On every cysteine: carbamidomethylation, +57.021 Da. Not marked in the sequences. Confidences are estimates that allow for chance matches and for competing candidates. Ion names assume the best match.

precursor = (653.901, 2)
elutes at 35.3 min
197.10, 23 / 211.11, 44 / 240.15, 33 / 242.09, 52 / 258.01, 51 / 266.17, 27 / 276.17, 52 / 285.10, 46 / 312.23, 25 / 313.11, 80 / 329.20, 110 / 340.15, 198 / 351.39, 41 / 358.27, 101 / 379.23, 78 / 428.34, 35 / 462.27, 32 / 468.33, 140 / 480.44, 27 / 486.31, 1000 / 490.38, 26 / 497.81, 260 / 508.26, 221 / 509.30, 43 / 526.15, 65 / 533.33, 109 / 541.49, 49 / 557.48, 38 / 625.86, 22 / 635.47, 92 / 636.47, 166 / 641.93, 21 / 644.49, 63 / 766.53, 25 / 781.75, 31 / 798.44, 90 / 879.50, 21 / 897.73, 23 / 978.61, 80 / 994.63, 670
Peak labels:
y3	329.20
y4	428.34
y5	541.49
y8	798.44
y10	994.63
y10^2	497.81
y11^2	533.33
b3	242.09
b4	313.11
b6	509.30
b9	766.53
b11	978.61
y3-17	312.23
y6-18	636.47
b8-18	635.47
a4	285.10
Leading candidate: GLAAPVGSIIVGPR (99%)
PTMs: none | Chemical formula: C59H103N17O16 | Theoretical neutral mass: 1305.7769 Da | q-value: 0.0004 | From protein: Probable low-specificity L-threonine aldolase (gly1, O13940) | Position in protein: 227-240 | Taxon: Schizosaccharomyces pombe | Measured neutral mass: 1305.787 Da | Order not fixed by the main ion series: G1-A3, P5-V6, G7-I9, G12-R14

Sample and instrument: Source organism: Schizosaccharomyces pombe. Sample details: treatment: mock pull-down. enzyme=trypsin. The spectra were recorded on LTQ Orbitrap. Fragments were measured at unit resolution, so match them within 0.5 m/z.